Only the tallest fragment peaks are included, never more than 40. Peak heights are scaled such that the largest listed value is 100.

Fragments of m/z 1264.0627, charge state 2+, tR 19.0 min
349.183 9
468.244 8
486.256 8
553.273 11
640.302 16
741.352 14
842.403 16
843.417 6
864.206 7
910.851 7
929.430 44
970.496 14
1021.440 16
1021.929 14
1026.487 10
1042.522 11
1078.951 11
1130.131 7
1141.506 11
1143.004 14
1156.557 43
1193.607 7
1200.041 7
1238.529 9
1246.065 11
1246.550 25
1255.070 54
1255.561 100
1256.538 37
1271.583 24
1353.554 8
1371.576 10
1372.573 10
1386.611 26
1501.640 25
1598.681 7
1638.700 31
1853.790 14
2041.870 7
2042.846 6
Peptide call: EIKDSTSQHDDDNISTTSGFSSR - 0.99
Modified residues: none | Molecular formula: C101H159N31O45 | Calculated monoisotopic mass: 2526.1106 Da | Mass error: +0.1 ppm
Labelled peaks: y3 = 349.183; y5 = 553.273; y6 = 640.302; y7 = 741.352; y8 = 842.403; y9 = 929.430; y10 = 1042.522; y11 = 1156.557; y12 = 1271.583; y13 = 1386.611; y14 = 1501.640; y15 = 1638.700; y17 = 1853.790; y19 = 2041.870; y19++ = 1021.440; y20++ = 1078.951; y21++ = 1143.004; b4 = 486.256; b9 = 1026.487; b10 = 1141.506; b11 = 1256.538; b12 = 1371.576; b14 = 1598.681; b4-H2O = 468.244; b11-H2O = 1238.529; b12-H2O = 1353.554; p-H2O++ = 1255.070; p-NH3++ = 1255.561; b12 isotope = 1372.573

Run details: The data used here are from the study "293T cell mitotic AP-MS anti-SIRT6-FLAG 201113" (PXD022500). Origin (species): Homo sapiens. Sample details: strain: HEK293T; material: cells; treatment: paclitaxel (mitotic arrest); time: mitosis; medium: DMEM with 10% fetal bovine serum; extract: anti-FLAG immunoprecipitation, in-gel digest. Proteolysis was carried out with trypsin. Tandem mass spectra were obtained on Q Exactive HF by means of HCD fragmentation.